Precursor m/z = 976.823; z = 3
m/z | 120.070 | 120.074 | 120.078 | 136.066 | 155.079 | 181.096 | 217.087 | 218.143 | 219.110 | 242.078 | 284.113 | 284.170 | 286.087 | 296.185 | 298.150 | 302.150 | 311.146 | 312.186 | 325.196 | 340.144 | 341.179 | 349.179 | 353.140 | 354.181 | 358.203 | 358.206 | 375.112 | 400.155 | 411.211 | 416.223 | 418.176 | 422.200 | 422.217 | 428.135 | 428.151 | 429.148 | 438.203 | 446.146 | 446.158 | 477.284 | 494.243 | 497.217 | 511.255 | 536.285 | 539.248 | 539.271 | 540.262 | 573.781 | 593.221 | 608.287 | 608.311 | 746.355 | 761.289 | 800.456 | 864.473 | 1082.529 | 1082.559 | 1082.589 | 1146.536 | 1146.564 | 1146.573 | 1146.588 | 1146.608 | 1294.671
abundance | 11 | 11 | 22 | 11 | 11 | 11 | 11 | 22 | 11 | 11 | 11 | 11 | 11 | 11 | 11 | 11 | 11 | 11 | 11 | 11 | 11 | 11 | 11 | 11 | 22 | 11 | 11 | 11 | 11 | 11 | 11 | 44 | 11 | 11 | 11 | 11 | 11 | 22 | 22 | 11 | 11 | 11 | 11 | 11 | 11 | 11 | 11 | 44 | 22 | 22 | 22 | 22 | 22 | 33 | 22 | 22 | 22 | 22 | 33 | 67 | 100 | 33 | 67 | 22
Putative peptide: SGDDAFANYKPTIAALFPGQGAQSVGM[Oxidation]AK (0.60)
Precursor neutral mass: 2927.447 Da
Fragment ions: b3-H2O 242.078; internal FPG 302.150; y4-CH4SO 358.206; b4 375.112; y4 422.200; b5-H2O 428.135; b5 446.146; y12(2+) 573.781; b6 593.221; y6 608.311; y12-CH4SO 1082.559; y12 1146.564

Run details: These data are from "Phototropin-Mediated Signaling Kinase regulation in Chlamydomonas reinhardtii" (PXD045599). The sample analysed here came from Chlamydomonas reinhardtii. enzyme=trypsin. Mass spectrometer used: TripleTOF 5600.